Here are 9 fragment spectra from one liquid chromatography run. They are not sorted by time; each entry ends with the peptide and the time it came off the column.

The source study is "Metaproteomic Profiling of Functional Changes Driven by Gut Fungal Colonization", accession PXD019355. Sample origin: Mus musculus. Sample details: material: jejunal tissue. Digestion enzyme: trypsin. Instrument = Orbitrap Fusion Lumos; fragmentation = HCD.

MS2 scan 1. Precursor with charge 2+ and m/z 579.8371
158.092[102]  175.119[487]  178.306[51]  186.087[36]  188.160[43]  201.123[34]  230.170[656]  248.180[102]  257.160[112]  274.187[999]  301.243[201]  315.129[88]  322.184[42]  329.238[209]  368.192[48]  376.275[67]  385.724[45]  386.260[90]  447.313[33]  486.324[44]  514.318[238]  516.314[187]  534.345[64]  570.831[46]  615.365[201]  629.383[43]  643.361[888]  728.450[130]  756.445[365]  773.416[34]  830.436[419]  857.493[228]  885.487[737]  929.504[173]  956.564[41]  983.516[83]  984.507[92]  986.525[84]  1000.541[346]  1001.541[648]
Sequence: (tmt)-VGQEIEVR 99%
Explained peaks:
274.187 → y2
643.361 → b4
885.487 → b6
230.170 → cleaved tag
175.119 → y1
830.436 → y7
756.445 → b5
514.318 → b3
857.493 → a6
329.238 → b1
615.365 → a4
301.243 → a1
516.314 → y4
728.450 → a5
257.160 → y2-NH3
158.092 → y1-NH3
386.260 → b2
315.129 → GQE internal
570.831 → precursor-H2O 2+
486.324 → a3
186.087 → GQ internal
773.416 → y6
Retention time: 46.7 min

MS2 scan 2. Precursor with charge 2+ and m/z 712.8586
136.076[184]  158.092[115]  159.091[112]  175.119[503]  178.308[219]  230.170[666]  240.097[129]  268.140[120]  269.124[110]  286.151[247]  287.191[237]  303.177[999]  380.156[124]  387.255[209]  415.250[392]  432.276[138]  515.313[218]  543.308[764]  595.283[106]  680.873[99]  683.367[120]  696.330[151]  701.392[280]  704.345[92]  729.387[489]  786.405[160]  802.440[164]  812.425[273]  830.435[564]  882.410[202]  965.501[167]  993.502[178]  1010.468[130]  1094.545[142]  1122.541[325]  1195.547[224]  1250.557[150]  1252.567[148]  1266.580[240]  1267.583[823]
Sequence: (tmt)-GQQWTYEQR 99%
Explained peaks:
303.177 → y2
543.308 → b3
230.170 → cleaved tag
830.435 → b5
175.119 → y1
729.387 → b4
415.250 → b2
1122.541 → b7
701.392 → a4
812.425 → b5-H2O
286.151 → y2-NH3
287.191 → b1
515.313 → a3
387.255 → a2
882.410 → y6
136.076 → immonium Y
993.502 → b6
965.501 → a6
802.440 → a5
696.330 → y5
1094.545 → a7
1010.468 → y7
158.092 → y1-NH3
159.091 → immonium W
595.283 → y4
704.345 → precursor-NH3 2+
Retention time: 40.2 min

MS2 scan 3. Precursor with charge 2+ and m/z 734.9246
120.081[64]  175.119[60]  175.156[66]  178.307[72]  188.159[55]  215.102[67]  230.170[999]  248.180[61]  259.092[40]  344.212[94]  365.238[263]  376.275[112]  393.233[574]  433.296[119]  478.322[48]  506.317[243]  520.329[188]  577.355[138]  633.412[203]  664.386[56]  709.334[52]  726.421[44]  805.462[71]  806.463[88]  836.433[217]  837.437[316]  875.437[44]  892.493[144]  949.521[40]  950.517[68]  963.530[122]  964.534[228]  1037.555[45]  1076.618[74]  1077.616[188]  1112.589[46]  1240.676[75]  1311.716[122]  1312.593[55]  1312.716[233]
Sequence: (tmt)-YIASGDISGK(tmt) 99%
Explained peaks:
230.170 → cleaved tag
393.233 → b1
365.238 → a1
506.317 → b2
836.433 → b6
633.412 → y4
520.329 → y3
892.493 → y7
577.355 → b3
963.530 → y8
433.296 → y2
376.275 → y1
1076.618 → y9
805.462 → y6
664.386 → b4
478.322 → a2
949.521 → b7
Retention time: 63.9 min

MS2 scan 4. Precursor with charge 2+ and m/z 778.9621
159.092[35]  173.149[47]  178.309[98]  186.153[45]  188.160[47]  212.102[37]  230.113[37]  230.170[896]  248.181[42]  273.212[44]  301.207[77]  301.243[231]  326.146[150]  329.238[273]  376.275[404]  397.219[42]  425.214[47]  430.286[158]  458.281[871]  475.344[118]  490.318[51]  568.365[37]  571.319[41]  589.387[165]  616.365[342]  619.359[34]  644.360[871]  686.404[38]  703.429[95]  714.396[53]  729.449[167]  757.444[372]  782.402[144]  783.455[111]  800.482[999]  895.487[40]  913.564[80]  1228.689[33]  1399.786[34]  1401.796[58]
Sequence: (tmt)-VEWIPNNVK(tmt) 99%
Explained peaks:
800.482 → y5
230.170 → cleaved tag
458.281 → b2
644.360 → b3
376.275 → y1
757.444 → b4
616.365 → a3
329.238 → b1
301.243 → a1
729.449 → a4
589.387 → y3
430.286 → a2
326.146 → PNN internal
475.344 → y2
783.455 → y5-NH3
703.429 → y4
913.564 → y6
425.214 → PNNV internal
686.404 → y4-NH3
212.102 → PN internal
159.092 → immonium W
1228.689 → y8
Retention time: 88.4 min

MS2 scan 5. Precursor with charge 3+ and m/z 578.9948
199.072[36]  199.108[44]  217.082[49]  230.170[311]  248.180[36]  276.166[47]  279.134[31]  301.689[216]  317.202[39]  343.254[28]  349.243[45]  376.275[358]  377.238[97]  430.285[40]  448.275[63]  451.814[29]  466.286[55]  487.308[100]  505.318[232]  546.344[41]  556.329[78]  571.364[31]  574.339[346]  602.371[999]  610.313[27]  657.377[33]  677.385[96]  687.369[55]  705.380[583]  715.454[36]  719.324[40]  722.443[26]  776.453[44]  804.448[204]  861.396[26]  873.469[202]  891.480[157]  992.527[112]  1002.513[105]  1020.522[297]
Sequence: (tmt)-SLGSMVSEIPEK(tmt) 99%
Explained peaks:
602.371 → y3
705.380 → b5
376.275 → y1
574.339 → b4
230.170 → cleaved tag
1020.522 → b8
505.318 → y2
301.689 → y3 2+
804.448 → b6
873.469 → b7-H2O
891.480 → b7
992.527 → a8
1002.513 → b8-H2O
487.308 → b3
677.385 → a5
556.329 → b4-H2O
687.369 → b5-H2O
217.082 → SE internal
776.453 → a6
546.344 → a4
430.285 → b2
317.202 → b1
199.072 → SE-H2O internal
715.454 → y4
Retention time: 91.7 min

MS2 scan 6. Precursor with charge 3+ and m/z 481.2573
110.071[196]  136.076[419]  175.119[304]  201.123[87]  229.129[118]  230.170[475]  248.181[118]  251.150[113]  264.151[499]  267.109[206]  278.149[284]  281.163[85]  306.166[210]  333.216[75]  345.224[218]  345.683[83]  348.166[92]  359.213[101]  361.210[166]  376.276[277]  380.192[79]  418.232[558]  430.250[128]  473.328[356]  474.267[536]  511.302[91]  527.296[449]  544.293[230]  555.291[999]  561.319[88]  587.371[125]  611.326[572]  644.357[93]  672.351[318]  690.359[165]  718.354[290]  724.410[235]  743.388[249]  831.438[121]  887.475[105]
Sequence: (tmt)-MGHYLHEVAR 99%
Explained peaks:
555.291 → b3
611.326 → y5
418.232 → b2
474.267 → y4
230.170 → cleaved tag
527.296 → a3
136.076 → immonium Y
175.119 → y1
718.354 → b4
278.149 → b3 2+
724.410 → y6
345.224 → y3
306.166 → y5 2+
267.109 → HE internal
110.071 → immonium H
361.210 → b1
690.359 → a4
831.438 → b5
229.129 → y2-NH3
251.150 → LH internal
887.475 → y7
380.192 → LHE internal
333.216 → a1
Retention time: 38.1 min

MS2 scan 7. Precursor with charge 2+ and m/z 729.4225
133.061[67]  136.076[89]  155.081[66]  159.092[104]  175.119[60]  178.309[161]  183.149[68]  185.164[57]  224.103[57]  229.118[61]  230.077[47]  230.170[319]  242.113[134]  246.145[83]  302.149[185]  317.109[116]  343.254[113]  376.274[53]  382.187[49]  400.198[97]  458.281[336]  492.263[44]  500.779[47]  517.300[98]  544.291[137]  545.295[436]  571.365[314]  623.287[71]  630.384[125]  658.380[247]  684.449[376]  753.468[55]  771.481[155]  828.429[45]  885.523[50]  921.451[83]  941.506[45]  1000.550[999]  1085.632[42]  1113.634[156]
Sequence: (tmt)-LDILSNDLVIN 99%
Explained peaks:
1000.550 → b7
684.449 → b4
458.281 → b2
230.170 → cleaved tag
571.365 → b3
1113.634 → b8
771.481 → b5
317.109 → SND internal
343.254 → b1
246.145 → y2
133.061 → y1
229.118 → y2-NH3
753.468 → b5-H2O
885.523 → b6
230.077 → ND internal
1085.632 → a8
Retention time: 127.7 min

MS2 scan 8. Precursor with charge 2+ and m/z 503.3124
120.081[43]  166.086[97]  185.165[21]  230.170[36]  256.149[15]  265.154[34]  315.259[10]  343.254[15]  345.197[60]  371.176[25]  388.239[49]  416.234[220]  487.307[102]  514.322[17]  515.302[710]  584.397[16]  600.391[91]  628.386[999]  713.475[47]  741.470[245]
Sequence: (tmt)-DAVLLVF 99%
Explained peaks:
628.386 → b4
515.302 → b3
741.470 → b5
416.234 → b2
487.307 → a3
166.086 → y1
600.391 → a4
345.197 → b1
388.239 → a2
713.475 → a5
120.081 → immonium F
230.170 → cleaved tag
265.154 → y2
Retention time: 128.4 min

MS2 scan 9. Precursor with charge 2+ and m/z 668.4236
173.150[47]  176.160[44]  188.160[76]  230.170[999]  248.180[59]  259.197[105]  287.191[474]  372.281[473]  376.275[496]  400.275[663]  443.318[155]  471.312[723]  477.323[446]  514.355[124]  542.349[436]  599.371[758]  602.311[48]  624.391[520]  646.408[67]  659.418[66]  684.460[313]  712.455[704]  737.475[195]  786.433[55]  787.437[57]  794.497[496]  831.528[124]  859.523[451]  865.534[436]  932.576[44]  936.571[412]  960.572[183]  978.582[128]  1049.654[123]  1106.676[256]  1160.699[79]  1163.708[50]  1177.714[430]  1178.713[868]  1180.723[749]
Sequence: (tmt)-GLAAGLFTK(tmt) 99%
Explained peaks:
230.170 → cleaved tag
599.371 → b5
471.312 → b3
712.455 → b6
400.275 → b2
624.391 → y3
376.275 → y1
794.497 → y5
287.191 → b1
372.281 → a2
859.523 → b7
477.323 → y2
865.534 → y6
542.349 → b4
936.571 → y7
684.460 → a6
737.475 → y4
960.572 → b8
443.318 → a3
514.355 → a4
831.528 → a7
1049.654 → y8
259.197 → a1
659.418 → precursor-H2O 2+
932.576 → a8
Retention time: 93.4 min